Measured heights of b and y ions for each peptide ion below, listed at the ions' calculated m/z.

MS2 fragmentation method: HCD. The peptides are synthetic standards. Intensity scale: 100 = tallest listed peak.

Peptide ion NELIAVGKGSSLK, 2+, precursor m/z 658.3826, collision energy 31
147.113,9.61 y_1
244.093,82.71 b_2
260.197,1.92 y_2
347.229,1.92 y_3
357.177,100.00 b_3
423.756,7.69 y_9^2
470.261,21.15 b_4
480.298,9.61 y_10^2
491.282,11.54 y_5
536.840,28.86 y_11^2
541.298,13.46 b_5
601.361,5.77 y_12^2
619.377,5.77 y_6
640.366,7.69 b_6
676.399,46.14 y_7
775.467,28.86 y_8
846.504,80.76 y_9
959.588,44.24 y_10
1072.672,15.38 y_11

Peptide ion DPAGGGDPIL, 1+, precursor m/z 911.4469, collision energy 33
213.087,60.01 b_2
245.186,13.00 y_2
284.124,75.00 b_3
341.146,37.99 b_4
342.239,79.00 y_3
398.167,29.00 b_5
455.188,79.00 b_6
457.266,6.00 y_4
570.215,100.00 b_7
628.330,4.00 y_7
667.268,22.00 b_8
699.367,1.00 y_8
780.352,13.00 b_9
796.420,3.00 y_9

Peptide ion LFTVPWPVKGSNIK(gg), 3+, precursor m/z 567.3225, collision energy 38
261.160,75.00 b_2
362.207,16.00 b_3
374.240,11.00 y_2
461.276,1.00 b_4
478.780,9.00 y_8^2
488.283,3.00 y_3
563.326,8.00 b_10^2
571.819,4.00 y_9^2
575.315,5.00 y_4
620.346,7.00 y_10^2
632.336,8.00 y_5
760.431,20.00 y_6
859.500,6.00 y_7
940.529,3.00 b_8
956.552,100.00 y_8
1125.646,6.00 b_10
1142.632,6.00 y_9
1239.684,11.00 y_10

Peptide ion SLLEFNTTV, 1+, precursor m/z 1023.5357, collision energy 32
201.123,100.00 b_2
219.134,17.00 y_2
314.207,99.02 b_3
320.182,9.00 y_3
434.225,6.00 y_4
443.250,81.98 b_4
581.293,7.00 y_5
590.318,25.00 b_5
704.361,8.00 b_6
805.409,14.00 b_7
823.420,3.00 y_7

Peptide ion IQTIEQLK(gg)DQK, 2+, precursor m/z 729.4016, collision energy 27
147.113,7.00 y_1
242.150,56.01 b_2
275.171,13.00 y_2
343.198,29.00 b_3
390.198,18.01 y_3
456.282,5.00 b_4
501.764,1.00 y_7^2
558.306,2.00 y_8^2
585.324,6.00 b_5
608.830,13.00 y_9^2
632.336,24.00 y_4
656.349,2.00 b_10^2
672.859,12.00 y_10^2
713.383,4.00 b_6
745.420,18.01 y_5
826.467,4.00 b_7
873.479,21.00 y_6
1002.521,60.01 y_7
1068.605,6.00 b_8
1115.605,28.00 y_8
1183.632,6.00 b_9
1216.653,100.00 y_9
1311.690,3.00 b_10
1344.712,2.00 y_10

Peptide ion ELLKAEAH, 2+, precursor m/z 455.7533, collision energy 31
156.077,100.00 y_1
227.114,46.00 y_2
243.134,35.01 b_2
278.148,17.00 y_5^2
334.690,25.00 y_6^2
356.156,16.00 y_3
391.232,14.00 y_7^2
427.194,60.01 y_4
555.289,60.99 y_5
668.373,39.99 y_6
684.393,6.00 b_6
755.430,9.00 b_7

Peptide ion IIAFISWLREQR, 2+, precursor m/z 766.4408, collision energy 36
175.119,64.99 y_1
227.175,83.01 b_2
298.213,54.98 b_3
303.178,100.00 y_2
432.220,12.00 y_3
445.281,10.00 b_4
653.357,32.01 y_10^2
701.405,6.00 y_5
709.899,22.00 y_11^2
1087.601,7.00 y_8
1229.704,10.00 b_10
1305.706,11.00 y_10

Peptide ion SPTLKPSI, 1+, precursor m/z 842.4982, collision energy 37
185.092,62.50 b_2
219.134,6.25 y_2
286.140,100.00 b_3
316.187,34.38 y_3
399.224,15.62 b_4
444.282,20.31 y_4
527.319,6.25 b_5
624.372,4.69 b_6

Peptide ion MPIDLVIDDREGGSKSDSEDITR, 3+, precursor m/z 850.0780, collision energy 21
175.119,31.99 y_1
342.185,31.99 b_3
389.251,24.00 y_3
457.212,26.00 b_4
525.757,24.00 y_9^2
569.273,21.99 y_10^2
626.294,30.00 y_12^2
669.364,43.98 b_6
768.866,81.99 y_14^2
813.911,53.98 b_15^2
826.380,63.98 y_15^2
883.893,31.99 y_16^2
897.475,26.00 b_8
914.941,43.98 b_17^2
940.435,100.00 y_17^2
989.969,63.98 y_18^2
1046.511,31.99 y_19^2
1104.025,63.98 y_20^2
1160.567,70.00 y_21^2
1209.093,37.99 y_22^2

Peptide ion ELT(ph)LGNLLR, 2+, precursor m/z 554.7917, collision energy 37
175.119,17.00 y_1
288.203,9.00 y_2
401.287,6.00 y_3
424.148,3.00 b_3
515.330,14.00 y_4
572.352,100.00 y_5
685.436,28.00 y_6

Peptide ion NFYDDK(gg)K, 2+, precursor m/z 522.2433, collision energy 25
147.113,2.00 y_1
262.119,34.01 b_2
389.251,12.00 y_2
391.688,3.00 y_5^2
425.182,9.00 b_3
465.222,18.99 y_6^2
504.278,7.00 y_3
619.305,29.00 y_4
655.236,2.00 b_5
782.368,100.00 y_5
929.436,5.00 y_6

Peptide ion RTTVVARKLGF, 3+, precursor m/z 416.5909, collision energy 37
166.086,91.99 y_1
223.108,27.00 y_2
258.156,10.00 b_2
346.216,3.00 y_6^2
359.204,100.00 b_3
392.743,30.00 b_7^2
395.750,5.00 y_7^2
445.285,2.00 y_8^2
456.791,79.00 b_8^2
458.272,81.98 b_4
464.287,10.00 y_4
495.808,8.00 y_9^2
513.333,12.00 b_9^2
541.843,23.00 b_10^2
546.332,1.00 y_10^2
557.341,18.01 b_5
620.388,9.00 y_5
628.378,13.00 b_6
691.425,49.00 y_6
784.479,3.00 b_7
790.493,31.01 y_7
889.562,4.00 y_8
990.609,2.00 y_9
1091.657,2.00 y_10